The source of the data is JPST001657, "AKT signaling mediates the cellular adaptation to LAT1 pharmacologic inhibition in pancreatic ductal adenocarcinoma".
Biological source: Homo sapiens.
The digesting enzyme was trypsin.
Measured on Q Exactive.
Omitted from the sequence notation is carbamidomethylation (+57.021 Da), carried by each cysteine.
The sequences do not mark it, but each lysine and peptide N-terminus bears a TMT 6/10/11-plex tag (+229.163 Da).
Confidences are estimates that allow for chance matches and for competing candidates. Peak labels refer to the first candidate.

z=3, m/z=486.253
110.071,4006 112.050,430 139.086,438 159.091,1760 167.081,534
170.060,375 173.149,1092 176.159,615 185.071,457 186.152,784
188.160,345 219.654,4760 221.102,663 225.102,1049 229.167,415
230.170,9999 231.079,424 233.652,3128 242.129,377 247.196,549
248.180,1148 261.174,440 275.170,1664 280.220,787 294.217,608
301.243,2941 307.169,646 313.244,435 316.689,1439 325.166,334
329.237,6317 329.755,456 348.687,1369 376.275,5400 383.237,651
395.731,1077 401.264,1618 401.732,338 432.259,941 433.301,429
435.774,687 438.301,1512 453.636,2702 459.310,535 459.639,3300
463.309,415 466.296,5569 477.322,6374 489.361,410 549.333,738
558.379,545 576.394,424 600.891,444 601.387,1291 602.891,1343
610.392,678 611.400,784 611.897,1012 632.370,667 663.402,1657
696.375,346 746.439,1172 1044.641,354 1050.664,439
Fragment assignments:
* 376.275 = y1 +K
* 477.322 = y2 +T
* 663.402 = y3 +W
* 329.237 = b1 +V
* 466.296 = b2 +H
* 233.652 = b2^2
* 307.169 = b3^2 +M(ox)
* 459.310 = y2-18
* 746.439 = y4-98
* 549.333 = b3-64
* 696.375 = b4-98
* 348.687 = b4-98^2
* 301.243 = a1
* 438.301 = a2
* 110.071 = immonium H
* 159.091 = immonium W
* 230.170 = whole tag
Likeliest peptide: VHM(ox)T(ph)WTK
Confidence in the match: very strong
Monoisotopic mass: 1455.7351 Da | Matched intensity: 56% | Backbone bonds with an ion: 6 of 6 | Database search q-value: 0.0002 | Taxon: Homo sapiens | Order taken from the database: none